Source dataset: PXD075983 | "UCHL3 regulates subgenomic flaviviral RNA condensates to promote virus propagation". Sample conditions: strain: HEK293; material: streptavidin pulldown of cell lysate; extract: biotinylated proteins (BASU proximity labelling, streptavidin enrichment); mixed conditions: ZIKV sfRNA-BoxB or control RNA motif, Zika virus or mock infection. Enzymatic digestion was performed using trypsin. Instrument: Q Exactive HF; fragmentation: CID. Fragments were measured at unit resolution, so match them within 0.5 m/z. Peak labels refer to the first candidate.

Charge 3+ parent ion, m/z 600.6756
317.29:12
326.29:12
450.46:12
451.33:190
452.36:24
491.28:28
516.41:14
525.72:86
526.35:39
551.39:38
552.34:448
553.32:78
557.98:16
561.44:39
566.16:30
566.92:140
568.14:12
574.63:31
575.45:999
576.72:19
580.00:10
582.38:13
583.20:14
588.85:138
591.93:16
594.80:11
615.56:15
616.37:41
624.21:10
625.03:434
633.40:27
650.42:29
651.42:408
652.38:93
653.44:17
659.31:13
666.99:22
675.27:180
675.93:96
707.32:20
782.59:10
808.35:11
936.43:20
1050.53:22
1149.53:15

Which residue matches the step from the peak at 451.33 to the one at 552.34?
The difference is 101.01, which corresponds to threonine (T), residue mass 101.05.

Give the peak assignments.
y1 +K[TMTpro] 451.33
y2 +T 552.34
y3 +V 651.42
b1 +[TMTpro]-W 491.28
b3 +SE 707.32
b5 +TQ 936.43
b6 +N 1050.53
b6++ 525.72
b7 +V 1149.53
b7++ 575.45
b8++ +V 625.03
b9++ +T 675.27
y3-H2O 633.40
y1 isotope 452.36
y2 isotope 553.32
y3 isotope 652.38

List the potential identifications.
[TMTpro]-WSETQNVVTK[TMTpro] - 99%

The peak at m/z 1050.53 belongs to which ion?
m/z 1050.53 is identified as b6, representing the first 6 residues (WSETQN), charge 1+.

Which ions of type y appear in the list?
y1, y2 and y3.